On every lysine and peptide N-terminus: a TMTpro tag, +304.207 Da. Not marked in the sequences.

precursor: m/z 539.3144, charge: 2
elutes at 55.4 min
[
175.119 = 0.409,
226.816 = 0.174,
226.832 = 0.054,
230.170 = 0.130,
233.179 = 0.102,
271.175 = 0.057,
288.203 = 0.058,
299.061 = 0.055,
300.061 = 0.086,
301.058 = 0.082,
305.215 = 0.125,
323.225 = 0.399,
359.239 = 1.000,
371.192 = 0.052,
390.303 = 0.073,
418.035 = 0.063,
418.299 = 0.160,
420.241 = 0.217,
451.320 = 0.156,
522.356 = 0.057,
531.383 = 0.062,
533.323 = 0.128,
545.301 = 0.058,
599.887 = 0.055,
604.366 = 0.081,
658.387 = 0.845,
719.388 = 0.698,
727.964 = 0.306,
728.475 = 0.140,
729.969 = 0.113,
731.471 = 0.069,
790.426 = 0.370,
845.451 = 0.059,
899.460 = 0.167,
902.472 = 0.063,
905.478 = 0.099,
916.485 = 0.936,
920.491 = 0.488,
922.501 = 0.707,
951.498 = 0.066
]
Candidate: DLAN(+0.98)AIR
Probability: 0.99
Other candidates: none
Molecular formula: C40[13C]7H81N11[15N]2O15
Error: -0.8 ppm
Intensity explained: 45%
Cleavages seen: 6 of 6
Measured neutral mass: 1076.614 Da
Order not shown by the fragments: none
Fragment annotation:
y1	175.119
y2	288.203
y3	359.239
y5	545.301
y6	658.387
b1	420.241
b2	533.323
b3	604.366
b4	719.388
b5	790.426
y2-NH3	271.175
internal LAN(+0.98)A	371.192
intact tag	305.215

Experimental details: Proteins were digested with trypsin. Instrument: Orbitrap Fusion Lumos.